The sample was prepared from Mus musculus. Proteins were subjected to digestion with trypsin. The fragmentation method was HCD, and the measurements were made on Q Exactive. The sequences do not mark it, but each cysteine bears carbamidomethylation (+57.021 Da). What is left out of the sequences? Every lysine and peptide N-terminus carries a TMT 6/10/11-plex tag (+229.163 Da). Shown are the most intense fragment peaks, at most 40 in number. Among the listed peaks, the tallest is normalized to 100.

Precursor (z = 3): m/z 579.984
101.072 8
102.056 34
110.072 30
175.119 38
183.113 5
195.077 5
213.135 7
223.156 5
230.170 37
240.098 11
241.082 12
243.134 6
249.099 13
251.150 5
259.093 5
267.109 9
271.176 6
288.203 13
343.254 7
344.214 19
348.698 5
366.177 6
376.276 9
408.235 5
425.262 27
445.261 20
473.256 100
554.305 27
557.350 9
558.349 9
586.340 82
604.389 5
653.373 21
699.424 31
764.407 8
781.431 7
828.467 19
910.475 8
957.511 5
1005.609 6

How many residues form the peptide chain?
The peptide is 12 residues long.

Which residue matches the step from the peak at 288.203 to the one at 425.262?
Here the gap is 137.059, a match for histidine (H) with its residue mass of 137.059.

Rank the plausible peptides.
1) NELLEEQVEHIR 0.99

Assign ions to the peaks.
175.119 is y1, 288.203 is y2, 425.262 is y3, 213.135 is y3^2, 554.305 is y4, 653.373 is y5, 781.431 is y6, 910.475 is y7, 344.214 is b1, 473.256 is b2, 586.340 is b3, 699.424 is b4, 828.467 is b5, 957.511 is b6, 271.176 is y2-NH3, 408.235 is y3-NH3, 764.407 is y6-NH3, 445.261 is a2, 558.349 is a3, 223.156 is internal-HI-CO, 241.082 is internal-EE-H2O, 243.134 is internal-EL, 249.099 is internal-EH-H2O, 251.150 is internal-HI, 259.093 is internal-EE, 267.109 is internal-EH, 366.177 is internal-VEH, 101.072 is imm. Q, 102.056 is imm. E, 110.072 is imm. H, 230.170 is intact tag

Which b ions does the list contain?
b1, b2, b3, b4, b5 and b6.

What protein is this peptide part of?
Trafficking kinesin-binding protein 1 (Trak1, Q6PD31), residues 146 to 157; the same sequence is also encoded elsewhere (other genes: 1).

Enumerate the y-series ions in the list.
y1, y2, y3, y4, y5, y6 and y7.